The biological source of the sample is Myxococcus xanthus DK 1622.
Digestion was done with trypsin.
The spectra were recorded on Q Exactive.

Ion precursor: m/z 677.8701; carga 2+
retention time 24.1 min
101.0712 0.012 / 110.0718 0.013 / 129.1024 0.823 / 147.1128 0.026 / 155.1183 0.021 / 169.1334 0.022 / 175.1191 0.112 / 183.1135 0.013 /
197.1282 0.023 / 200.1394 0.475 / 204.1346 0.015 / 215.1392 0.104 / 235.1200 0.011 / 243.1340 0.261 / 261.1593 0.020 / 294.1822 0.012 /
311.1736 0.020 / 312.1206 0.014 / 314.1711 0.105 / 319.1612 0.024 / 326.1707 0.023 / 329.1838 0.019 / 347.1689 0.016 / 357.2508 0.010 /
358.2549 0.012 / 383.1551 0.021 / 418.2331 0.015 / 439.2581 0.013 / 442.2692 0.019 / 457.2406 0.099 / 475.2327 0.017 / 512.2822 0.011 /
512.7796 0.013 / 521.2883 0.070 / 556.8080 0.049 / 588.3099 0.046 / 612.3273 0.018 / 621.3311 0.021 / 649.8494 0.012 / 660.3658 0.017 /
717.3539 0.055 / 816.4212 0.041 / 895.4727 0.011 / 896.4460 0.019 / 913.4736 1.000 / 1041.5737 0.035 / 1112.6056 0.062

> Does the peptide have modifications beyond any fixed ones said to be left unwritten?
No modification to report.

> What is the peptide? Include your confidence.
LEAKPVEIQGDR - confident

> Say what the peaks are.
y1 175.1191, y3 347.1689, y5 588.3099, y6 717.3539, y7 816.4212, y8 913.4736, y8 2+ 457.2406, y9 1041.5737, y9 2+ 521.2883, y10 1112.6056, y10 2+ 556.8080, y11 2+ 621.3311, b2 243.1340, b3 314.1711, b4 442.2692, y8-NH3 896.4460, y9-H2O 2+ 512.2822, y9-NH3 2+ 512.7796, y11-H2O 2+ 612.3273, a2 215.1392, int PV-CO 169.1334, int PV 197.1282, int AK 200.1394, int EAK-H2O 311.1736, int PVE 326.1707, int EAK 329.1838, int PVEI 439.2581, immonium Q 101.0712

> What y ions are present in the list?
y1, y3, y5, y6, y7, y8, y9, y10 and y11.

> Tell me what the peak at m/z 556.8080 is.
The signal at m/z 556.8080 is annotated y10 2+: the last 10 residues (AKPVEIQGDR), charge 2+.

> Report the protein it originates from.
Thioesterase family protein (MXAN_2732, Q1D8S4), residues 56 to 67.